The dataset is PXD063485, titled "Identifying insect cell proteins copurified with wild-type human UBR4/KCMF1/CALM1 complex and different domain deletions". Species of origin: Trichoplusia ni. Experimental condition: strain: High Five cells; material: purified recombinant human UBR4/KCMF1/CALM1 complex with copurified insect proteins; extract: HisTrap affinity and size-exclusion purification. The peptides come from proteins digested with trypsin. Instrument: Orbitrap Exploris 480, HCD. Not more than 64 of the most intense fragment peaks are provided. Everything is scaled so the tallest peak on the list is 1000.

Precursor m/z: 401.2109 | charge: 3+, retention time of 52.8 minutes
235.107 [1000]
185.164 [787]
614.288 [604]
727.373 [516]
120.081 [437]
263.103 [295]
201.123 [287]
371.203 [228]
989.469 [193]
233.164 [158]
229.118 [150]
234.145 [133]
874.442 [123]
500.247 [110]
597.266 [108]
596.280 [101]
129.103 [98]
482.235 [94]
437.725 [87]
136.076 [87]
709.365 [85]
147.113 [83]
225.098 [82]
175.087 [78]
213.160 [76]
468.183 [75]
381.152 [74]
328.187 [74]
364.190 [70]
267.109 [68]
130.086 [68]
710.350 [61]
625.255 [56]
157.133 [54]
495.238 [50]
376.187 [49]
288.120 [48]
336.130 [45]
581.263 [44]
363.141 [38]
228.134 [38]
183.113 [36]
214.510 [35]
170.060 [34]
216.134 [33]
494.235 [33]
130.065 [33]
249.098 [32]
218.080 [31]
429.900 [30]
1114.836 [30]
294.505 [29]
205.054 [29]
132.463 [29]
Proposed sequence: VIDFINEHSK (99%)
Mods: none | Chemical formula: C54H84N14O17 | Precursor mass error: -2.5 ppm | Explained intensity: 88% | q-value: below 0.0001 | Species: Trichoplusia ni | Observed mass: 1200.611 Da | Residues the ladder does not order: V1-I2
Peaks accounted for:
120.08	immonium F
129.10	y1-H2O
130.09	y1-NH3
147.11	y1
185.16	a2
201.12	ID-CO internal
213.16	b2
216.13	y2-H2O
225.10	HS internal
228.13	IN internal
229.12	ID internal
234.15	y2
235.11	DF-CO internal
249.10	EH-H2O internal
263.10	DF internal
267.11	EH internal
328.19	b3
363.14	NEH-H2O internal
364.19	y6++
371.20	y3
376.19	IDF internal
381.15	NEH internal
437.73	y7++
468.18	NEHS internal
482.24	y4-H2O
494.24	INEH internal
495.24	y8++
500.25	y4
596.28	y5-H2O
597.27	y5-NH3
614.29	y5
709.37	y6-H2O
710.35	y6-NH3
727.37	y6
874.44	y7
989.47	y8